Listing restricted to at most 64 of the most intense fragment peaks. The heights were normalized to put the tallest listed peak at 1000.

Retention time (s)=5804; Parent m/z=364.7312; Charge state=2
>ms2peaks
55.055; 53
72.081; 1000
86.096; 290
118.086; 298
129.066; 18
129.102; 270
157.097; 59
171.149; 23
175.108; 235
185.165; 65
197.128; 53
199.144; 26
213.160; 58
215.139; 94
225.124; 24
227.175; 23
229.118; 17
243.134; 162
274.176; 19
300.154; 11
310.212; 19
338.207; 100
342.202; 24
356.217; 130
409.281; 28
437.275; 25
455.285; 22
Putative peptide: EILVVGV
Posterior probability: 95%
Other candidates: none close
Mods: none
Chemical formula: C34H61N7O10
Cleavages seen: 5 of 6
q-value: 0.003
Neutral mass: 727.448 Da
Peak assignments:
immonium V: 72.08
y1: 118.09
immonium L/I: 86.10
y2: 175.11
b2: 243.13
b3: 356.22
b3-H2O: 338.21
a2: 215.14
internal-LV-CO: 185.17
y2-H2O: 157.10
internal-LV: 213.16
internal-VV: 199.14
b4-H2O: 437.28
b2-H2O: 225.12
internal-IL: 227.18
internal-VV-CO: 171.15
b4: 455.29
y3: 274.18

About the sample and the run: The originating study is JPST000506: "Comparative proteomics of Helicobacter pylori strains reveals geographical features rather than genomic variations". Sample conditions: organism: Helicobacter pylori. Protease: trypsin.